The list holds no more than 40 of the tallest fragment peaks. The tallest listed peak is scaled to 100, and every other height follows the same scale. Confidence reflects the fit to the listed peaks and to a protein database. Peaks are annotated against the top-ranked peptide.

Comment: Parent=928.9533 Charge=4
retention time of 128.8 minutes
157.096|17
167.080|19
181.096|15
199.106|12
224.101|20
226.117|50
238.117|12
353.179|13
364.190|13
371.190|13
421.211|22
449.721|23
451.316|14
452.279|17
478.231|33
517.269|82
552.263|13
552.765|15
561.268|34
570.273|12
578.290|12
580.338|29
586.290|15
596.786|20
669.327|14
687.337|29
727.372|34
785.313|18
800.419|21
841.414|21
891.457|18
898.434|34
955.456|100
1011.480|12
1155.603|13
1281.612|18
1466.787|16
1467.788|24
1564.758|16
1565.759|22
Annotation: 181.096 (int. TP-H2O) | 199.106 (int. TP) | 226.117 (int. PQ) | 371.190 (int. PTAT) | 452.279 (b1) | 517.269 (y5) | 561.268 (y10-H2O²⁺) | 570.273 (y10²⁺) | 580.338 (b3) | 586.290 (y6-H3PO4) | 687.337 (y7-H3PO4) | 727.372 (b4) | 785.313 (y7) | 800.419 (y8-H3PO4) | 841.414 (b6) | 891.457 (b8-CH4SO) | 898.434 (b7) | 955.456 (b8) | 1011.480 (y9) | 1155.603 (y11-H3PO4) | 1281.612 (b12) | 1466.787 (y14-H3PO4) | 1467.788 (y14-H3PO4+i) | 1564.758 (y14) | 1565.759 (y14+i)
Candidates, best first:
#1 [+304.2071]-FGAM[+15.9949]GGGGPSAAGGGTPQPTATPTLNQLLTS[+79.9663]PSSAR (90%)
Elemental formula: C148[13C]7H252N43[15N]2O56PS; Theoretical neutral mass: 3711.7888 Da; Precursor error: -1.3 ppm; Intensity explained: 72%; Observed mass: 3711.784 Da; Order not fixed by the main ion series: G2-A3, P9-A12, G13-T22, P23-N26, T30-S31, P32-R36

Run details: Sample conditions: fraction: 5. The sample was digested using trypsin. Acquired with HCD fragmentation.